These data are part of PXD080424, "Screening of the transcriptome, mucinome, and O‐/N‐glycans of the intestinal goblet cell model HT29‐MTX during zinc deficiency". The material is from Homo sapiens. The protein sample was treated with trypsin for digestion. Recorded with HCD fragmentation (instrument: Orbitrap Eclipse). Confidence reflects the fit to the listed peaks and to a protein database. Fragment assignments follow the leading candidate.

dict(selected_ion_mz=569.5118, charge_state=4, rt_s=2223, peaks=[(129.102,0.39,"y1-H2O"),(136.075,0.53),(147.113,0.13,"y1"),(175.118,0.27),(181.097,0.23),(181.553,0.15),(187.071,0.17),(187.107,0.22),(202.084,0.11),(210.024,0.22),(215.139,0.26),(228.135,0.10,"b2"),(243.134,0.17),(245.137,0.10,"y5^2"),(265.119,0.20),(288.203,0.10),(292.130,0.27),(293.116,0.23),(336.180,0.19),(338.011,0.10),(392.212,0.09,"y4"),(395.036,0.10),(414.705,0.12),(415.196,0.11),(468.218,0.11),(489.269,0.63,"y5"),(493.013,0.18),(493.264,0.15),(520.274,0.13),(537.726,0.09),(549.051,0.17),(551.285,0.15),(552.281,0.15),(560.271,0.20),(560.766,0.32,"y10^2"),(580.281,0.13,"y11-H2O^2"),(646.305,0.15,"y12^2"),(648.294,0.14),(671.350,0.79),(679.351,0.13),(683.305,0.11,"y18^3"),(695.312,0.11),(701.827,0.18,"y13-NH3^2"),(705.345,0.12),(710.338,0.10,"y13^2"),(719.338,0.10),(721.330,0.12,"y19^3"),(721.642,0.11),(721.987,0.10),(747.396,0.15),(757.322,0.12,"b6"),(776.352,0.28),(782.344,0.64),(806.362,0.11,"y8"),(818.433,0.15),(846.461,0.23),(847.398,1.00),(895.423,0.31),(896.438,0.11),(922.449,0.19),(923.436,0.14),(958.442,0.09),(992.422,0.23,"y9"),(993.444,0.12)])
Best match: LNM(ox)HMNVQNGKWDSDPSGTK
Posterior probability: 0.50
Not ruled out: LNMHM(ox)NVQNGKWDSDPSGTK (0.45)
From protein: Amyloid-beta precursor protein (APP, P05067)
Organism: Homo sapiens
Precursor neutral mass: 2274.018 Da